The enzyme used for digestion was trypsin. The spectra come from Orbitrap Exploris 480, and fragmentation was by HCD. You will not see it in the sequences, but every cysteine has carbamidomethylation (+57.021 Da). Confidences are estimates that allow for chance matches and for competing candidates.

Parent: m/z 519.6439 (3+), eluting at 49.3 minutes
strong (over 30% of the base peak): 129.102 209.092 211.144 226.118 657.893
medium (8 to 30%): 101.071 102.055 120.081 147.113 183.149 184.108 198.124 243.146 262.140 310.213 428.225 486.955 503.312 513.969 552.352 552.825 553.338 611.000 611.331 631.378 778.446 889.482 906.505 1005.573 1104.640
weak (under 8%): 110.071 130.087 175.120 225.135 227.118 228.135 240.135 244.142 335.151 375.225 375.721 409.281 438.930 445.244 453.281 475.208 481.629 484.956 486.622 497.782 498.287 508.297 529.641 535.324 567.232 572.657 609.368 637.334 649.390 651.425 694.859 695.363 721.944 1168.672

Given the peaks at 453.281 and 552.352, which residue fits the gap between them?
The residue matching the gap of 99.071 is valine (V), residue mass 99.068.

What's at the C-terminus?
Residue: lysine (K).

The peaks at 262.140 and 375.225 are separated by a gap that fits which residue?
The spacing comes out at 113.085. That corresponds to leucine or isoleucine (L/I), residue mass 113.084.

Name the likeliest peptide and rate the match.
NKPLVVQFQKLDK
Confidence: 99%

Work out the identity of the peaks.
657.89 [y11++], 129.10 [y1-H2O], 226.12 [b2-NH3], 211.14 [int. PL], 778.45 [y6], 1005.57 [y8], 183.15 [int. PL-CO], 310.21 [int. PLV], 552.35 [b5], 906.51 [y7], 1104.64 [y9], 243.15 [b2], 101.07 [immonium Q], 147.11 [y1], 889.48 [y7-NH3], 120.08 [immonium F], 552.83 [y9++], 262.14 [y2], 631.38 [y5], 513.97 [parent-NH3+++], 609.37 [y10++], 225.14 [b2-H2O], 438.93 [y11+++], 481.63 [y12+++], 453.28 [b4], 130.09 [y1-NH3], 409.28 [int. PLVV], 651.43 [b6], 535.32 [b5-NH3], 375.23 [y3], 445.24 [y7-NH3++], 228.14 [int. VQ], 721.94 [y12++]